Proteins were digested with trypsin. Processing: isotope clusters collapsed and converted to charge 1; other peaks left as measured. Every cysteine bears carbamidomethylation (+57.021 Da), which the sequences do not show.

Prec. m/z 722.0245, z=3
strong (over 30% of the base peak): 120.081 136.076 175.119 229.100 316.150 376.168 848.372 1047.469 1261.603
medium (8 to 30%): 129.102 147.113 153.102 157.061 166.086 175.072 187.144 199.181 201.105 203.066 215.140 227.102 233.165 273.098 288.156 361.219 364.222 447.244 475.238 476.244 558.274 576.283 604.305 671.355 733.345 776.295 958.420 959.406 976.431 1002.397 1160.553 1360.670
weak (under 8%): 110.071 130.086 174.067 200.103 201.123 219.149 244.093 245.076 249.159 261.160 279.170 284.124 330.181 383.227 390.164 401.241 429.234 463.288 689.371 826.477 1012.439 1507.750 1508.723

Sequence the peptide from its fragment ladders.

Neutral precursor mass: 2163.052 Da, from m/z 722.0245 at charge 3+.

Reading from the C-terminal end, the y series starts at water plus a proton (19.018):
y1 175.119: +156.101 = R
y3 361.219: +186.100 = a gap that may be S + V (this step gives no order)
y4 476.244: +115.025 = D
y5 604.305: +128.061 = Q
y6 733.345: +129.040 = E
y7 848.372: +115.027 = D
y8 976.431: +128.059 = Q
y9 1047.469: +71.038 = A
y10 1160.553: +113.084 = L/I
y11 1261.603: +101.050 = T
y12 1360.670: +99.067 = V
y13 1507.750: +147.080 = F
End of the y ladder to MH+: 656.31 = an unassigned stretch

Here is the b series, read from the N-terminus and starting from a proton (1.007):
b2 203.066: +202.059 = a gap that may be A + M, or D + S (this step gives no order)
b3 316.150: +113.084 = L/I
b4 429.234: +113.084 = L/I

From b 429.234, y 1507.750 and the neutral mass: 228.08 = a gap that may be M + P, or N + N (this step gives no order)

That gives <202.059>LL<228.08>FVTLAQDEQD<186.100>R; these steps do not settle the rest. Any L could be I.

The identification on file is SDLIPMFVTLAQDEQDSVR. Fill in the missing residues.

SD accounts for the 202.059 gap (calc. 202.059).
PM accounts for the 228.08 gap (calc. 228.093).
SV accounts for the 186.100 gap (calc. 186.100).
Total: 2163.052 Da calculated, 2163.052 Da from the precursor.

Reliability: very high
Peak annotations: b3 316.150; y9 1047.469; internal-PM 229.100; internal-PMF 376.168; immonium F 120.081; y11 1261.603; y1 175.119; y7 848.372; y6 733.345; y8 976.431; b2 203.066; internal-PM-28 201.105; y3 361.219; y10 1160.553; y5 604.305; y8-17 959.406; y12 1360.670; y4 476.244; internal-PMFV 475.238; internal-TL-28 187.144; a3 288.156; y8-18 958.420; internal-PMFVT 576.283; internal-TL 215.140; a2 175.072; y13 1507.750; a4 401.241; internal-VT 201.123; b4 429.234; internal-DE 245.076; internal-AQ 200.103; internal-QD 244.093; internal-PMFVTL 689.371